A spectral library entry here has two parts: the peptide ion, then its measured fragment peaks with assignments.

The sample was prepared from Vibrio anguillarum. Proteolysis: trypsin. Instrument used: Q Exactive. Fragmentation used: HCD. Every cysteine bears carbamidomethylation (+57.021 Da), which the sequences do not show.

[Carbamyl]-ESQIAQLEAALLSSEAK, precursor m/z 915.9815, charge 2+
129.0661 53
129.1026 357 y1-H2O
130.0652 34
130.0865 123 y1-NH3
133.0430 38
136.0757 178
145.0608 221 a1
147.1129 178 y1
149.0235 44
157.0972 46
157.1339 29
158.0925 28
159.0916 44
164.9892 28
173.0558 999 b1
173.1287 29
175.1191 56
183.1127 37
185.0919 28
191.6459 27
198.0875 61 int(SQ-H2O)
199.0714 37
200.1029 37 int(AQ)
201.0874 45 int(EA)
201.1237 133 y2-NH3
214.1184 25
214.1553 38
216.0979 317 int(SQ)
218.1499 75 y2
224.0664 34
228.1338 30
229.1172 27
235.1084 61
238.3042 28
238.3910 25
242.0772 58 b2-H2O
259.0916 30
259.1043 120
260.0882 69 b2
262.6533 28
270.1453 28
272.1229 36 int(EAA)
277.1145 43
279.8936 29
284.1241 33
301.1871 49
309.1199 41
314.9268 28
327.1301 44
329.1819 51 y3-H2O
370.1357 227 b3-H2O
388.1468 194 b3
453.9583 31
461.2005 36
468.7109 37
501.2306 131 b4
521.2574 58 y5
562.0814 37
572.2698 36 b5
604.9431 35
634.3411 122 y6
1215.8489 41
1320.0643 53
1795.5856 59
Probability: 90%

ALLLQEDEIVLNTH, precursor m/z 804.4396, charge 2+
115.0870 94
120.0811 208
129.0660 70
129.1025 175
130.0865 76
136.0759 151
147.1129 90
155.0817 59
156.0770 472 y1
157.1337 460 a2
169.1337 265
171.1494 74
175.1192 156
185.1287 999 b2
185.1651 77 int(IV-CO)
187.1079 98
197.1287 82
199.1444 128
199.1807 229 int(LL-CO)
201.1234 81
207.1131 75
212.1031 121
213.1600 97 int(IV)
215.1391 99 int(EI-CO)
217.1372 147
225.1237 61 int(EI-H2O)
226.1186 144
227.1755 151 int(LL)
228.1346 70 int(LN)
230.1138 143 int(QE-CO)
239.1139 136 y2-H2O
240.0981 120 int(QE-H2O)
241.0822 64
242.1502 199 int(LQ)
243.1341 129 int(EI)
245.0769 100 int(ED)
253.1912 189
257.1245 275 y2
258.1088 142 int(QE)
298.2127 753 b3
325.1873 89
354.1409 59 y3-NH3
358.1606 72 int(DEI)
371.1680 289 y3
445.2522 121
454.2304 65
466.2408 58 y4-H2O
484.2519 304 y4
485.1501 72
508.2868 59
583.3206 188 y5
598.2367 58
696.4045 63 y6
702.3552 113
733.3190 82
793.4201 147
816.4401 72
908.4482 123
940.4803 68 y8
1007.5163 105
1069.5194 68 y9
1120.6001 59
1180.5508 70 y10-NH3
1249.6344 61
Probability: 99%

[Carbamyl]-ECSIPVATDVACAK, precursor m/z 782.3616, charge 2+
110.0716 180
120.0810 109
129.1024 368 y1-H2O
130.0865 46 y1-NH3
133.0432 250 imm(C(cam))
136.0757 43
139.0503 36
145.0608 100 a1
147.1129 88 y1
157.1337 168
159.0766 40
169.1336 91
173.0558 570 b1
185.1286 100
196.0717 44
197.1287 72
201.1234 42 y2-NH3
204.1345 39
209.1396 36
218.1500 41 y2
226.1550 80
229.1185 54
230.0595 60
232.1114 48
237.1347 53
242.0772 115
248.0700 50
258.1450 36
268.1656 68 int(PVA)
287.0812 61
293.0881 38
300.1555 152
301.1147 46
305.0916 37 a2
305.1818 65
311.0987 999
329.1093 260
333.0865 167 b2
333.1576 44
341.1822 39
343.1438 83
376.2193 43
378.1814 87 y3
387.1873 41 int(VATD)
402.1078 267 b3-H2O
420.1183 81 b3
449.2182 127 y4
466.2306 36
484.2406 99 int(PVATD)
515.1927 68 b4-H2O
548.2870 86 y5
561.3004 36
570.7943 40
599.2929 49
698.3614 82
705.3769 37
708.3687 73
725.8146 45
764.3593 43 y7
776.4140 39
821.4518 38
835.3975 78 y8
892.4890 71
1031.5201 378 y10
Probability: 90%

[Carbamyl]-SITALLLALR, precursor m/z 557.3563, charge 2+
78.6433 17
79.7101 17
81.0579 16
84.0449 18
84.0815 46
86.0970 999 imm(L/I)
86.0996 39
88.5657 16
89.0604 30
91.9834 63
91.9863 37
92.0170 25
96.2901 19
104.0533 22
110.0716 85
110.6728 19
120.0811 303
127.0747 19
129.0340 17
129.1025 87
130.0864 21
131.0455 23 b1
136.0758 40
137.9633 19
145.4153 17
146.6053 17
158.0923 32 y1-NH3
159.0919 88
159.3093 18
173.0926 26 int(TA)
173.1288 99
175.0873 17
175.1127 18
175.1192 186 y1
183.1494 36
185.1276 22 int(AL)
191.1180 34
201.1236 21
210.0238 18
221.3574 21
223.1071 29
226.1186 164 b2-H2O
288.2028 44 y2
309.2780 20
326.8247 18
327.1664 243 b3-H2O
345.1771 26 b3
359.2405 66 y3
360.1327 22
360.1918 20
398.2036 160 b4-H2O
416.2145 68 b4
472.3248 97 y4
585.4084 76 y5
636.1367 22
698.4911 97 y6
769.5297 38 y7
870.5743 42 y8
1088.2775 23
Probability: 90%